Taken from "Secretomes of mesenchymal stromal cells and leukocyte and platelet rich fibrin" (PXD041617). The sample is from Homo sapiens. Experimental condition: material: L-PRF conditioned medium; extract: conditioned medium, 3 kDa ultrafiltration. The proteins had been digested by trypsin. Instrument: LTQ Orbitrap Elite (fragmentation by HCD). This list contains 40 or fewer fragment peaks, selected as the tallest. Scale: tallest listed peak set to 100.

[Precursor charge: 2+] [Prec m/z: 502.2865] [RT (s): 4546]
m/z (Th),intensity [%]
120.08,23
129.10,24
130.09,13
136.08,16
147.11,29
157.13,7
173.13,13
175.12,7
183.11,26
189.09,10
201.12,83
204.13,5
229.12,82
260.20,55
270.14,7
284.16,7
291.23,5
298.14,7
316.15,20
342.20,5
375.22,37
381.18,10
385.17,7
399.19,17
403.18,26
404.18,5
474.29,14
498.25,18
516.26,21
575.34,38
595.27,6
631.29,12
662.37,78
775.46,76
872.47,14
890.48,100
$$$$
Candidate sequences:
* IDLSTVDLK [almost certain, 99%]
Modifications: none
Calculated mass: 1002.5597 Da
Mass error: -1.3 ppm
Share of listed intensity explained: 77%
Cleavages seen: 8 of 8
Organism: Homo sapiens
Observed mass: 1002.558 Da
Specificity: one end was not made by the enzyme
Residues whose order the peaks leave open: none
Fragment annotation:
129.10 → y1-18
130.09 → y1-17
147.11 → y1
189.09 → internal-ST
201.12 → a2
229.12 → b2
260.20 → y2
298.14 → internal-DLS-18
316.15 → internal-DLS
342.20 → b3
375.22 → y3
403.18 → internal-STVD
474.29 → y4
575.34 → y5
662.37 → y6
775.46 → y7
872.47 → y8-18
890.48 → y8